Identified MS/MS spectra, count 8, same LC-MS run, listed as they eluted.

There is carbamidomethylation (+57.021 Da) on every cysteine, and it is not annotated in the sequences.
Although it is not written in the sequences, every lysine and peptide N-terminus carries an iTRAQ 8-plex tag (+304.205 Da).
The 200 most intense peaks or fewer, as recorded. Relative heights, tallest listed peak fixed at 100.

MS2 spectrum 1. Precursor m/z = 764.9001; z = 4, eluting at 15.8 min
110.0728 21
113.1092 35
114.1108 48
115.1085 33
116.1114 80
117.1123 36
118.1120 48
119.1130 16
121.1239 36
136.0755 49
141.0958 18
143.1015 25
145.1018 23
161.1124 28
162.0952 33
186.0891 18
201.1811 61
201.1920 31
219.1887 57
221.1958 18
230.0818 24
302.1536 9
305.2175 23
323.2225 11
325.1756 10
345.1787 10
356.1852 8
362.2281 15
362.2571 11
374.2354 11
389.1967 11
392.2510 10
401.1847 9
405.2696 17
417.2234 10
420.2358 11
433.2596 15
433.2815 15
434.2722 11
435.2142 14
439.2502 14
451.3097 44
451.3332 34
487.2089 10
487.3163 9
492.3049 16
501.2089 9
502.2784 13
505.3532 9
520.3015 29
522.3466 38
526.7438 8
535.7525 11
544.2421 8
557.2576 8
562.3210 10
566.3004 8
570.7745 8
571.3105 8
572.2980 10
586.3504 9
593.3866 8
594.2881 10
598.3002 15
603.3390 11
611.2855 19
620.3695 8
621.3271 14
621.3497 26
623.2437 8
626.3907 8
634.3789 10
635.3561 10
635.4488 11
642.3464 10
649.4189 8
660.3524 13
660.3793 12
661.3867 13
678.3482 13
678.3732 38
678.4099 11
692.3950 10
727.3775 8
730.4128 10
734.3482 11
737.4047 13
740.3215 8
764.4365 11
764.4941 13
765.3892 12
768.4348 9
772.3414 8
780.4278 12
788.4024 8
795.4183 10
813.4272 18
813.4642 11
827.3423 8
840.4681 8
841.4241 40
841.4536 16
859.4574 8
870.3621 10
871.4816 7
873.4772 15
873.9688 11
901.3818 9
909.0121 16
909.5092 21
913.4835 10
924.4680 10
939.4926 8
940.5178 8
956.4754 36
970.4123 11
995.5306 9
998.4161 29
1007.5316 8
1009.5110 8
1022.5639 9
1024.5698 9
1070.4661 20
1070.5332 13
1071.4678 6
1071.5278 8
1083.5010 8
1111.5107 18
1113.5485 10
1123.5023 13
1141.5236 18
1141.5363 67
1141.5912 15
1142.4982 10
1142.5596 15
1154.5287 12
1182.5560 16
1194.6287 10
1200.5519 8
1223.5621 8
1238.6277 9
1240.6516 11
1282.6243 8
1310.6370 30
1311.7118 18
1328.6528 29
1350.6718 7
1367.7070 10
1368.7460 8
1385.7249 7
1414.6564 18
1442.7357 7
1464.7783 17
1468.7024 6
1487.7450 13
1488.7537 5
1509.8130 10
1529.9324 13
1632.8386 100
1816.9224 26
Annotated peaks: 113.11 = tag reporter, 114.11 = tag reporter, 115.11 = tag reporter, 116.11 = tag reporter, 117.11 = tag reporter, 118.11 = tag reporter, 119.11 = tag reporter, 136.08 = Imm-Y, 362.23 = b1, 374.24 = y4-NH3++, 405.27 = a2, 451.31 = y1, 492.30 = a3, 520.30 = b3, 522.35 = y2, 603.34 = b4-H2O, 621.35 = b4, 635.45 = y3, 660.35 = b5-H2O, 678.37 = b5, 841.42 = b6, 873.48 = y14++, 956.48 = b7, 1009.51 = b19-NH3++, 1022.56 = y6, 1113.55 = a9, 1141.54 = b9, 1194.63 = y8, 1223.56 = b10-NH3, 1464.78 = y11, 1632.84 = y13
First choice: GASTGYDNAVALPAGGRGDEEELAK (99%)
Bonds covered: 15 of 24; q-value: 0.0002; Measured neutral mass: 3055.571 Da

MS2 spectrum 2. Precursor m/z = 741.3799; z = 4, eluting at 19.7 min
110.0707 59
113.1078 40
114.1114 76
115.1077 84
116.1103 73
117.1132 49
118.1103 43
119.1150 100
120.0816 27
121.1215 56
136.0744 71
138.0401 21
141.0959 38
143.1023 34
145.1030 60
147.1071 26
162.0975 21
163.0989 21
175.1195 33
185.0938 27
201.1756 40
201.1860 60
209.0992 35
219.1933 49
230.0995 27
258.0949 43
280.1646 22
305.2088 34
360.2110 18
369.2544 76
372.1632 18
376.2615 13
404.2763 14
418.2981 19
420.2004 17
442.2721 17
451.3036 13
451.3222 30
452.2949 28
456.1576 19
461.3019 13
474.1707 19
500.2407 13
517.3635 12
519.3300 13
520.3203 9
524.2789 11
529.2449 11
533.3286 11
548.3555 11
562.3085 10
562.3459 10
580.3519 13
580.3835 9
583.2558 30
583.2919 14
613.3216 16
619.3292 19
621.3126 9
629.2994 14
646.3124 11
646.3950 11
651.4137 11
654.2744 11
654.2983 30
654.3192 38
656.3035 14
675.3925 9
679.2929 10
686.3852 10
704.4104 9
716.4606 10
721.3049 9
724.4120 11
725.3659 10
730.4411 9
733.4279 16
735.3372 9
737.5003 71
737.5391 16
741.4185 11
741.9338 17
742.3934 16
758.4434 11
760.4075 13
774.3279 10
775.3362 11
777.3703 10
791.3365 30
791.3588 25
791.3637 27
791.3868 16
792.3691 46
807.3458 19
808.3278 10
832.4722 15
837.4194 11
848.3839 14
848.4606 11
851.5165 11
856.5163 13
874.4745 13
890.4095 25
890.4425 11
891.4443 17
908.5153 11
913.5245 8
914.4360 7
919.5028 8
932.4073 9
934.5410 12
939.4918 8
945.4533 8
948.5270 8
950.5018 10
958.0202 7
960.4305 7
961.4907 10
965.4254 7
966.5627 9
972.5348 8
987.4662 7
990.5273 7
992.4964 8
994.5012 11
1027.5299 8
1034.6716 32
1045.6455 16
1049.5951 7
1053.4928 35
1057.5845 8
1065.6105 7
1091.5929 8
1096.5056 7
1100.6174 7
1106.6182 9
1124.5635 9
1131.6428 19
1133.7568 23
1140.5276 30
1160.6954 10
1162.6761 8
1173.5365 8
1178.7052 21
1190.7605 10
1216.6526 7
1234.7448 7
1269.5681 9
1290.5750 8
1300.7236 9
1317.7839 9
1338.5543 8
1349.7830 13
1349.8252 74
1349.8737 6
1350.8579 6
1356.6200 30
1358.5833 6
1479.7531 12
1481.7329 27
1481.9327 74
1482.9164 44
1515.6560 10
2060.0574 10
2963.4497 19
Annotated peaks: 110.07 = Imm-H, 113.11 = tag reporter, 114.11 = tag reporter, 115.11 = tag reporter, 116.11 = tag reporter, 117.11 = tag reporter, 118.11 = tag reporter, 119.12 = tag reporter, 121.12 = tag reporter, 136.07 = Imm-Y, 175.12 = y1, 369.25 = b1++, 420.20 = y3, 452.29 = b3-H2O++, 461.30 = b3++, 583.26 = y4, 613.32 = internal PSIVTD, 654.30 = y5, 737.50 = b1, 774.33 = y6-NH3, 791.36 = y6, 807.35 = y13++, 890.44 = y7, 1034.67 = b4, 1053.49 = y8, 1133.76 = b5, 1140.53 = y9, 1269.57 = y10, 1349.83 = b7, 1356.62 = y11
First choice: KPSIVTDPCSESYVHAYMNR (99%)
Bonds covered: 15 of 19; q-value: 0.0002; Measured neutral mass: 2961.490 Da

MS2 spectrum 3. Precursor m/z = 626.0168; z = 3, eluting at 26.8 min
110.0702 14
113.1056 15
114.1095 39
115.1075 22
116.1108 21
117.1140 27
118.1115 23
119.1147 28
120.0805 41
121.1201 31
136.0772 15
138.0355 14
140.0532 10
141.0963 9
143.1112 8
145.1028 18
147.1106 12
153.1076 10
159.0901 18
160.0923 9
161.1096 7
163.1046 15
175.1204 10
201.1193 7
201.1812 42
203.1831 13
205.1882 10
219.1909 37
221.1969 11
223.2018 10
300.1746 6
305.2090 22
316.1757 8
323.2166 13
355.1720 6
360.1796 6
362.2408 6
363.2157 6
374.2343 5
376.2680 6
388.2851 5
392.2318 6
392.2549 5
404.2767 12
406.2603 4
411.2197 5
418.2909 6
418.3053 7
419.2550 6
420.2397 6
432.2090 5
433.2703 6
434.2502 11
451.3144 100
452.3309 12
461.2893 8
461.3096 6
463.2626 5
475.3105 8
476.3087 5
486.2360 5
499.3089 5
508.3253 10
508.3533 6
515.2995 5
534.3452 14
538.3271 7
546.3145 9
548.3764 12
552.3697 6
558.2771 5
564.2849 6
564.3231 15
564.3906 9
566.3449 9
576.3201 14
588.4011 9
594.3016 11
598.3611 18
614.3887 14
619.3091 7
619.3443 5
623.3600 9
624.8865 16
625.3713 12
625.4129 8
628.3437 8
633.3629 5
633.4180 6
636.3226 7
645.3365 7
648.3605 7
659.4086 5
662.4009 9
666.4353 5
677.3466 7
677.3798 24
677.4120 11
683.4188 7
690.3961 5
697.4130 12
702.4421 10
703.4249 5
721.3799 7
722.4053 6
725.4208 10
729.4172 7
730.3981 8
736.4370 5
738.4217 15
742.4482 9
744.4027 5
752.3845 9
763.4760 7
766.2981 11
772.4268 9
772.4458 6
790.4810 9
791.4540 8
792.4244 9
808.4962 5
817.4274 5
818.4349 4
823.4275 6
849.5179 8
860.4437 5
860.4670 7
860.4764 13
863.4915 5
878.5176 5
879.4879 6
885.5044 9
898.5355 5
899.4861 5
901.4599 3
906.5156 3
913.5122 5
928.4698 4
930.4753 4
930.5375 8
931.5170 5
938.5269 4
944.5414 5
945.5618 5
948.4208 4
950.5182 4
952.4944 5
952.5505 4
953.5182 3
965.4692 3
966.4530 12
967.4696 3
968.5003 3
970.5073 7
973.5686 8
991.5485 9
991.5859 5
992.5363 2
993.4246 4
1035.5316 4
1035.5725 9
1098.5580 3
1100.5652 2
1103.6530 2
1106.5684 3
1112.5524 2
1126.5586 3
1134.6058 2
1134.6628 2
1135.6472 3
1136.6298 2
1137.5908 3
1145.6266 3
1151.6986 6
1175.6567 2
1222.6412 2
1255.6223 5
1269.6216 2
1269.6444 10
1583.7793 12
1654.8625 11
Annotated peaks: 113.11 = tag reporter, 114.11 = tag reporter, 115.11 = tag reporter, 116.11 = tag reporter, 117.11 = tag reporter, 118.11 = tag reporter, 119.11 = tag reporter, 121.12 = tag reporter, 136.08 = Imm-Y, 305.21 = whole tag, 363.22 = y3-NH3++, 404.28 = b1, 451.31 = y1, 475.31 = b2, 588.40 = b3, 614.39 = y2, 636.32 = y8-NH3++, 702.44 = b4, 725.42 = y3-NH3, 742.45 = y3, 849.52 = b5, 898.54 = y5, 1035.57 = b7, 1134.66 = b8
First choice: VALNFEGVQYK (99%)
Bonds covered: 10 of 10; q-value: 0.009; Measured neutral mass: 1875.029 Da

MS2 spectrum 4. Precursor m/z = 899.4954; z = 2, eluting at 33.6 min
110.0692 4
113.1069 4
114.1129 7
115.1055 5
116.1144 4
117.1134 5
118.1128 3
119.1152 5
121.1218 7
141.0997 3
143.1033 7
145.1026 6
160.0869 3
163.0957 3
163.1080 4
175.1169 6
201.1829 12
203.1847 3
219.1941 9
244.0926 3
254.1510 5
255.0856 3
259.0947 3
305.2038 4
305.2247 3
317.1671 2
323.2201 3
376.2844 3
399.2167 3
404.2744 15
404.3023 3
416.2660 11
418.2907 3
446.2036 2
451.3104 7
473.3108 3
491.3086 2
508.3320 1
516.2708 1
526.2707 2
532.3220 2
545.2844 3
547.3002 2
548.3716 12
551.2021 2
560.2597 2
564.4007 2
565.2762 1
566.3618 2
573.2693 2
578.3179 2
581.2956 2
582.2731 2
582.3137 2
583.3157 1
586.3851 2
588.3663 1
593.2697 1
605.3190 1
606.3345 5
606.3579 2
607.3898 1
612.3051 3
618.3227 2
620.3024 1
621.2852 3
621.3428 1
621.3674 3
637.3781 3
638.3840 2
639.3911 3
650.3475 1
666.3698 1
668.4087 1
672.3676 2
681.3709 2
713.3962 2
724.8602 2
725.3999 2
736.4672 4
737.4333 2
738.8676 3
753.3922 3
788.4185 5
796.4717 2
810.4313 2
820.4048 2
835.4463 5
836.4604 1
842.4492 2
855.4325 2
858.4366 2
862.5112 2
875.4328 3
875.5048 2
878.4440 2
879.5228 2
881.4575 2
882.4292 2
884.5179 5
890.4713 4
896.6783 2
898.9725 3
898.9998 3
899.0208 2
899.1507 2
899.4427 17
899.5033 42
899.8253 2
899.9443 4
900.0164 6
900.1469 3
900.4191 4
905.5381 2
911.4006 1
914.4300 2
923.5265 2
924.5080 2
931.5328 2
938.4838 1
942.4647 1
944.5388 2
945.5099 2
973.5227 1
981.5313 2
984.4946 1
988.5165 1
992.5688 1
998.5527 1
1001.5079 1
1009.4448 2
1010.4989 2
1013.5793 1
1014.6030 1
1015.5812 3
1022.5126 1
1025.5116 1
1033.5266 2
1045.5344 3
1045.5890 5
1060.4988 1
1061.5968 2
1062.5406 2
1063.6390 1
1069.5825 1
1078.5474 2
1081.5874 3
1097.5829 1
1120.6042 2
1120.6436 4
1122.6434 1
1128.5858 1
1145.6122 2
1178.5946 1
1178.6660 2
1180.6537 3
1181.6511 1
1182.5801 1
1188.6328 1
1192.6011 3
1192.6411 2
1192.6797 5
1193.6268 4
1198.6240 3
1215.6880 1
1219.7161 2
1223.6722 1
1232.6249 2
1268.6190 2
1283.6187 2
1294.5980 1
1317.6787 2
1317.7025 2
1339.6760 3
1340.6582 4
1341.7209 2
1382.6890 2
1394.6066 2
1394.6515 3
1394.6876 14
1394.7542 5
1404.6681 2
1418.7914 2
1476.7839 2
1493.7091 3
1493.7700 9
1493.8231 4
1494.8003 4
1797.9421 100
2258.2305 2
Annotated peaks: 113.11 = tag reporter, 114.11 = tag reporter, 115.11 = tag reporter, 116.11 = tag reporter, 117.11 = tag reporter, 118.11 = tag reporter, 119.12 = tag reporter, 121.12 = tag reporter, 175.12 = y1, 376.28 = a1, 404.27 = b1, 416.27 = y3, 473.31 = b2-H2O, 491.31 = b2, 606.33 = b3, 618.32 = y5, 788.42 = y7, 810.43 = b5, 858.44 = y8-NH3, 890.47 = precursor-H2O++, 923.53 = b6, 1081.59 = b8, 1180.65 = b9, 1181.65 = b9 isotope, 1192.64 = y11, 1382.69 = b11, 1394.69 = y13, 1493.77 = b12-NH3
First choice: VSDFGLSAVSDQIR (99%)
Bonds covered: 10 of 13; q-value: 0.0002; Measured neutral mass: 1796.976 Da

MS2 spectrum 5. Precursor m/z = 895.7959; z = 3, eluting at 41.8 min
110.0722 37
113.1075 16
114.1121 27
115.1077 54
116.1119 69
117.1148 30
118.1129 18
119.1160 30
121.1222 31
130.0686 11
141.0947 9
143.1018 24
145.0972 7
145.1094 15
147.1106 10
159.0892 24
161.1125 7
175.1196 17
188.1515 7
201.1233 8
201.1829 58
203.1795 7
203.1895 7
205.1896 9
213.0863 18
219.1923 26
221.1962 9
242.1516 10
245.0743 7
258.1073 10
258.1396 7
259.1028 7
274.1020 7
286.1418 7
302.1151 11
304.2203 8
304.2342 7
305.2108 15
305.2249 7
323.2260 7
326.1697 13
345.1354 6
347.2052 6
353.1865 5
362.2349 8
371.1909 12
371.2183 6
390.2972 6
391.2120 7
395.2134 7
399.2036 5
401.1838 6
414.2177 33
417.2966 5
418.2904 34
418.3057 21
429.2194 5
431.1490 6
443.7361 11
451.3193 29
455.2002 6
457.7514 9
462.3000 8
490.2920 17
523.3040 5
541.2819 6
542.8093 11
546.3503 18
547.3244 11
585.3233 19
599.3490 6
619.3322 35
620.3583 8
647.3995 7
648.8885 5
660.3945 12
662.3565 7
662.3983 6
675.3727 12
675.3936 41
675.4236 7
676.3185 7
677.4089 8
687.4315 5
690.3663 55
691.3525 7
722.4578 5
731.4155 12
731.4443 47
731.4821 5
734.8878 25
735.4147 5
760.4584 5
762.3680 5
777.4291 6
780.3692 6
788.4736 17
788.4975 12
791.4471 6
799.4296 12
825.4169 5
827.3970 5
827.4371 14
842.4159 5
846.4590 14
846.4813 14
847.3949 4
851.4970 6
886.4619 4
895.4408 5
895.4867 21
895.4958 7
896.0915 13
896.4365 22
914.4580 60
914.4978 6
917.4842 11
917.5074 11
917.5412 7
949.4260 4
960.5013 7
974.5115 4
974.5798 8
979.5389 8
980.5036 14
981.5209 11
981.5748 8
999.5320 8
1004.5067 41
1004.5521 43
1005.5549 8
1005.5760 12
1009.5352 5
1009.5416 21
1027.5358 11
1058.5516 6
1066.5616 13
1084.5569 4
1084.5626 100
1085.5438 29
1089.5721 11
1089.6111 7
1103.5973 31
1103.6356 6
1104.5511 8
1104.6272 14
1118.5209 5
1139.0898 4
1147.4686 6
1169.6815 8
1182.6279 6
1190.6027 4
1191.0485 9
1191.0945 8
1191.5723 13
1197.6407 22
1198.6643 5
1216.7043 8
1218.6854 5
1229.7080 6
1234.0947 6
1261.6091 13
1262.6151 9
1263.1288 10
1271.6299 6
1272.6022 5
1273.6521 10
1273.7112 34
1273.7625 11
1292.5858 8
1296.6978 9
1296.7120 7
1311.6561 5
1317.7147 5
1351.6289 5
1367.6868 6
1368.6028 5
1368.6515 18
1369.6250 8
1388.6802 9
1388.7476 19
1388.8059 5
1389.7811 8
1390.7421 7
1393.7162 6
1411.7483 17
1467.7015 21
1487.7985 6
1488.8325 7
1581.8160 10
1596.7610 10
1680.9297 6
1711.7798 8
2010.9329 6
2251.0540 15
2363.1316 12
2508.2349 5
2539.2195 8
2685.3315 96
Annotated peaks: 113.11 = tag reporter, 114.11 = tag reporter, 115.11 = tag reporter, 116.11 = tag reporter, 117.11 = tag reporter, 118.11 = tag reporter, 119.12 = tag reporter, 121.12 = tag reporter, 159.09 = Imm-W, 305.21 = whole tag, 390.30 = a1, 418.29 = b1, 451.32 = y1, 546.35 = b2, 647.40 = a3, 675.39 = b3, 676.32 = y9-NH3++, 788.47 = b4, 847.39 = y12-H2O++, 851.50 = y4, 949.43 = y13++, 974.58 = b5, 1089.57 = b6, 1317.71 = b8, 1351.63 = y9-NH3, 1368.65 = y9, 1467.70 = y10, 1596.76 = y11, 1711.78 = y12, 2010.93 = y14, 2251.05 = y16-NH3, 2685.33 = precursor
First choice: LQEIWDEVGESDEERDK (90%)
Bonds covered: 10 of 16; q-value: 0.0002; Measured neutral mass: 2684.366 Da
Likely also present: GQEAHSLGLVDGLVSADALVTTAR/3 at m/z 895.49, with 175.12 = y1, 490.29 = b2, 619.33 = b3, 660.39 = y6, 690.37 = b4, 846.46 = y8, 914.46 = b6, 1027.54 = b7, 1084.56 = b8, 1103.60 = y11, 1197.64 = b9, 1296.71 = b10, 1487.80 = y15

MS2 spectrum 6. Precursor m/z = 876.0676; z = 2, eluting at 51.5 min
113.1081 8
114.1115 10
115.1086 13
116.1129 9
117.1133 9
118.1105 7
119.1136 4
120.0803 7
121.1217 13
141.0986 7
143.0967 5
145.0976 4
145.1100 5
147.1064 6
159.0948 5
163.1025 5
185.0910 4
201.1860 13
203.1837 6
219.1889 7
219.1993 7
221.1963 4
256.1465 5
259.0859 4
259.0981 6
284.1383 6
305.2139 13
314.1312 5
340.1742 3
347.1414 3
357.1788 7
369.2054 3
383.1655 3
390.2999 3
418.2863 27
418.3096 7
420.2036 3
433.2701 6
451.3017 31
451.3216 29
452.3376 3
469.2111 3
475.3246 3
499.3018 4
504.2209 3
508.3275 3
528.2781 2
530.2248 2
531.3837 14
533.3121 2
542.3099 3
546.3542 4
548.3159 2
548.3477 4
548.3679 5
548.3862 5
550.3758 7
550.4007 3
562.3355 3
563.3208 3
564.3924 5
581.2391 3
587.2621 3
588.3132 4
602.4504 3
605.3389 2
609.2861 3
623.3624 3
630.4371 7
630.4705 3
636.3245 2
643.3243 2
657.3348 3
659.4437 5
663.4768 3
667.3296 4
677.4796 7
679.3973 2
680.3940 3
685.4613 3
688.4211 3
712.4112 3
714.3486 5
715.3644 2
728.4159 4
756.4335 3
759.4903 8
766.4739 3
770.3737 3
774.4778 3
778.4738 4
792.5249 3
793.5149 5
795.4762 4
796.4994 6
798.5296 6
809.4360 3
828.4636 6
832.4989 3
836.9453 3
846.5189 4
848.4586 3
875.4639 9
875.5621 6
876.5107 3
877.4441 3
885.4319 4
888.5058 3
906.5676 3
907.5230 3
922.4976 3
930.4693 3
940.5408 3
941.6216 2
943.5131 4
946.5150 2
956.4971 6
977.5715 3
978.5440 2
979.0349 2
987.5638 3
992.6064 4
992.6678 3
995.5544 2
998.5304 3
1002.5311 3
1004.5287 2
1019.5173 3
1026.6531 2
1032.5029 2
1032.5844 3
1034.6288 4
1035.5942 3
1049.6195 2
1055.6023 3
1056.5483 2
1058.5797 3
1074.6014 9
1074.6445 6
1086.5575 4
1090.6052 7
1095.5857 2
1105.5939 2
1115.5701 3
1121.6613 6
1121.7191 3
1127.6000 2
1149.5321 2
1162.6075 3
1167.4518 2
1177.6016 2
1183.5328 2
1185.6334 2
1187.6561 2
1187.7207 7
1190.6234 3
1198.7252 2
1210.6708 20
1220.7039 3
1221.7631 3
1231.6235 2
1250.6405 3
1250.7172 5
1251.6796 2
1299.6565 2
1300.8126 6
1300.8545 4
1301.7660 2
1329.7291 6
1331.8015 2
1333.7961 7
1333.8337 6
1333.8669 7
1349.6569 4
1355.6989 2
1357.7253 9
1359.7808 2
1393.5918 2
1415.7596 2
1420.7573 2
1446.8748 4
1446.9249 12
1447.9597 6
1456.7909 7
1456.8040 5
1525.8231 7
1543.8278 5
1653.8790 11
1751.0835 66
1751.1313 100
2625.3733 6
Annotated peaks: 113.11 = tag reporter, 114.11 = tag reporter, 115.11 = tag reporter, 116.11 = tag reporter, 117.11 = tag reporter, 118.11 = tag reporter, 119.11 = tag reporter, 121.12 = tag reporter, 305.21 = whole tag, 390.30 = a1, 451.32 = y1, 531.38 = b2, 564.39 = y2, 602.45 = a3, 630.44 = b3, 677.48 = y3, 759.49 = b4, 792.52 = y4, 846.52 = b5, 1074.64 = b7, 1121.66 = y7, 1187.72 = b8, 1300.81 = b9, 1333.83 = y9
First choice: ILVESIDLIK (90%)
Bonds covered: 9 of 9; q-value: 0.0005; Measured neutral mass: 1750.121 Da

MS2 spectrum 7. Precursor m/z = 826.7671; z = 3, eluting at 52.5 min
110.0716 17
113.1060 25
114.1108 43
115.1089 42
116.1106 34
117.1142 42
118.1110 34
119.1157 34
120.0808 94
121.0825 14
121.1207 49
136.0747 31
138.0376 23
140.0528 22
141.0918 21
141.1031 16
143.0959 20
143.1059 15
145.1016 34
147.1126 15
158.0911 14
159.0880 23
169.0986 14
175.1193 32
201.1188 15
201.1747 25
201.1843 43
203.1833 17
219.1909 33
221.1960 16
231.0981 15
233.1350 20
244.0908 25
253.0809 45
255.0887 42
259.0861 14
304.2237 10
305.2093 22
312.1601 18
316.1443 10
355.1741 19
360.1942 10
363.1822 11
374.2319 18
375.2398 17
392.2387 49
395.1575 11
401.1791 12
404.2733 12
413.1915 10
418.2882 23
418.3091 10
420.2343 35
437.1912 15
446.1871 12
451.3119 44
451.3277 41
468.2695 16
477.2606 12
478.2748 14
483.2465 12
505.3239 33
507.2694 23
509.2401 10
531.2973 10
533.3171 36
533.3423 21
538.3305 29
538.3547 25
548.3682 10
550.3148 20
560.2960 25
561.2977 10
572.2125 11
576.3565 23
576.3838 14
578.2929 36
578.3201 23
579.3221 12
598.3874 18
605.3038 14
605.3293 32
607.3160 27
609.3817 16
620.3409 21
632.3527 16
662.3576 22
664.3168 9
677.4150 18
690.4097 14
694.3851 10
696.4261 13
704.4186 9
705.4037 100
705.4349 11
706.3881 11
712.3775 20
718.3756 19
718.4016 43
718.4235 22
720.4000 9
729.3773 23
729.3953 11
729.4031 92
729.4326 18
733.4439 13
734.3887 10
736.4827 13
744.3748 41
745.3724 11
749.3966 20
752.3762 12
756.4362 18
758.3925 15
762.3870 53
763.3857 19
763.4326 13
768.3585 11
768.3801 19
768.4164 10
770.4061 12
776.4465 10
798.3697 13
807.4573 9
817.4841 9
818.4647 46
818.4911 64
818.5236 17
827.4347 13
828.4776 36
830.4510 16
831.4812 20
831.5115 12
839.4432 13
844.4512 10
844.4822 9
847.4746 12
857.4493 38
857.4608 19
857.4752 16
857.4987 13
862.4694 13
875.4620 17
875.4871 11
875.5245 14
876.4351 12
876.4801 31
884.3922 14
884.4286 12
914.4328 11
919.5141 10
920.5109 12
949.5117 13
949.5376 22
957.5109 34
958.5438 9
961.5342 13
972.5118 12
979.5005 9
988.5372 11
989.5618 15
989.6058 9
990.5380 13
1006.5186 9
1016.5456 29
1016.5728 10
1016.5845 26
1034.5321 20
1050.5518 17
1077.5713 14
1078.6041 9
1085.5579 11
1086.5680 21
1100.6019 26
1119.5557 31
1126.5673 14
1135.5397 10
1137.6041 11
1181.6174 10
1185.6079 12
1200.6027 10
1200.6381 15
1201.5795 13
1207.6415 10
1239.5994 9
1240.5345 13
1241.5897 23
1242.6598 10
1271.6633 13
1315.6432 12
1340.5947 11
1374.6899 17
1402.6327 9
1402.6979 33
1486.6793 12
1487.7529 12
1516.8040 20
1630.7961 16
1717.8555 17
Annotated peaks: 110.07 = Imm-H, 113.11 = tag reporter, 114.11 = tag reporter, 115.11 = tag reporter, 116.11 = tag reporter, 117.11 = tag reporter, 118.11 = tag reporter, 119.12 = tag reporter, 121.12 = tag reporter, 158.09 = y1-NH3, 175.12 = y1, 305.21 = whole tag, 418.29 = b1, 420.23 = y7-H2O++, 478.27 = y4, 505.32 = a2, 533.32 = b2, 607.32 = y5, 662.36 = b3, 720.40 = y6, 749.40 = b4, 839.44 = y7-H2O, 844.48 = b5-H2O, 857.46 = y7, 862.47 = b5, 1050.55 = b16++, 1119.56 = y9, 1200.64 = y10-H2O, 1201.58 = y10-NH3, 1242.66 = b9-H2O, 1315.64 = y11-NH3
First choice: LDESINGINVFDHIEVFGR (85%)
Bonds covered: 12 of 18; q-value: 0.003; Measured neutral mass: 2477.279 Da

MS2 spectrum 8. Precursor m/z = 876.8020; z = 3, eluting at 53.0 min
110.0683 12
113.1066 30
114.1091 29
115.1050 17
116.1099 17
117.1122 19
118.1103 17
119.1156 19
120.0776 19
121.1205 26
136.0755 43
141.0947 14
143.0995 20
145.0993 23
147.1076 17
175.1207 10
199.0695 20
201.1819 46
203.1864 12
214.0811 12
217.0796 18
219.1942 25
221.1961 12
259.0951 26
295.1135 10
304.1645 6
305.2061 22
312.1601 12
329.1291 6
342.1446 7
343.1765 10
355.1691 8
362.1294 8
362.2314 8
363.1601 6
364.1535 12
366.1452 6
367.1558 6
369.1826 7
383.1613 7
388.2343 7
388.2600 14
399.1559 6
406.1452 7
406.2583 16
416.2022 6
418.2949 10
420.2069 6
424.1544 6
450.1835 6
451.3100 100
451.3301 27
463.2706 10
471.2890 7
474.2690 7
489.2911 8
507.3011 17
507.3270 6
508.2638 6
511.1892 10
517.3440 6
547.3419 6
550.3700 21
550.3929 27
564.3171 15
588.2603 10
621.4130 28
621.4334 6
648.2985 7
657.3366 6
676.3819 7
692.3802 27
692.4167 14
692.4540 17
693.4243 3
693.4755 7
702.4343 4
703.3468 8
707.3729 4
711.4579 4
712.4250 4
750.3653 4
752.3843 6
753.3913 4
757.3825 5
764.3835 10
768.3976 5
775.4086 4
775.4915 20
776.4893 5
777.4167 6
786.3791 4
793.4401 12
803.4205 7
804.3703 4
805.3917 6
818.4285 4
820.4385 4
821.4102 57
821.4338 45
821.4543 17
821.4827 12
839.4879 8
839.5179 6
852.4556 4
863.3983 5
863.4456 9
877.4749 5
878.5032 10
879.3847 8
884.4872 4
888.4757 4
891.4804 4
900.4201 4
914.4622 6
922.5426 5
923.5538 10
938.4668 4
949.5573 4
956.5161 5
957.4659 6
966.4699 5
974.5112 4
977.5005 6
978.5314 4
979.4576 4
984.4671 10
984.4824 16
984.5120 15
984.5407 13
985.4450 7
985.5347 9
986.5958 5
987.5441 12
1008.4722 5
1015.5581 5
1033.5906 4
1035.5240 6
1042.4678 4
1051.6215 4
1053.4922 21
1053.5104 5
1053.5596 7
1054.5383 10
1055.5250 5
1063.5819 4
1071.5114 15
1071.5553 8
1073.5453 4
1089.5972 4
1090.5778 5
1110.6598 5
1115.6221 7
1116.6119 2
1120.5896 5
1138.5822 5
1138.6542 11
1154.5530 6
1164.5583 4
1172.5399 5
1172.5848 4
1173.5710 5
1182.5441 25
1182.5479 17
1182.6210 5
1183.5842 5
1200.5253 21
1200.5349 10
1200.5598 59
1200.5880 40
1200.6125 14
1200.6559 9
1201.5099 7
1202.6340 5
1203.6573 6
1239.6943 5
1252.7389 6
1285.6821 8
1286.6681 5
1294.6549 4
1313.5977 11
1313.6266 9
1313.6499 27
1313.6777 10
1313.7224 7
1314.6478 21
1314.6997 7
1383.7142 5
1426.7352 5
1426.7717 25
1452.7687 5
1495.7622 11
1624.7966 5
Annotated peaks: 113.11 = tag reporter, 114.11 = tag reporter, 115.11 = tag reporter, 116.11 = tag reporter, 117.11 = tag reporter, 118.11 = tag reporter, 119.12 = tag reporter, 121.12 = tag reporter, 136.08 = Imm-Y, 366.15 = internal FM[Oxidation]A, 406.26 = b1, 451.31 = y1, 489.29 = b2-H2O, 507.30 = b2, 550.39 = y2, 564.32 = b3, 621.41 = y3, 692.38 = b4, 692.45 = y4, 775.49 = y5-CH4SO, 776.49 = y5-CH4SO isotope, 803.42 = b5-H2O, 821.43 = b5, 839.49 = y5, 966.47 = b6-H2O, 984.48 = b6, 1053.51 = b7-H2O, 1071.51 = b7, 1115.62 = y7, 1182.55 = b8-H2O, 1200.56 = b8, 1202.63 = y8, 1313.65 = b9, 1314.65 = b9 isotope, 1426.74 = b10, 1495.76 = b11-H2O, 1624.80 = b12-H2O
First choice: TTGQEYSELLSEFM[Oxidation]AAVK (99%)
Bonds covered: 16 of 17; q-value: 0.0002; Measured neutral mass: 2627.384 Da

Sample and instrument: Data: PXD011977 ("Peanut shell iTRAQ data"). Organism of origin: Arachis hypogaea. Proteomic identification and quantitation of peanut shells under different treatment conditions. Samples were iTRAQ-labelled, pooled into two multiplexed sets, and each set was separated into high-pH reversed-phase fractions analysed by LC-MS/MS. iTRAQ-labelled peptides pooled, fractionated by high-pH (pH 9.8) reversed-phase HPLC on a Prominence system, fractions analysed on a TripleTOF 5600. The enzyme used for digestion was trypsin. MS used: TripleTOF 5600.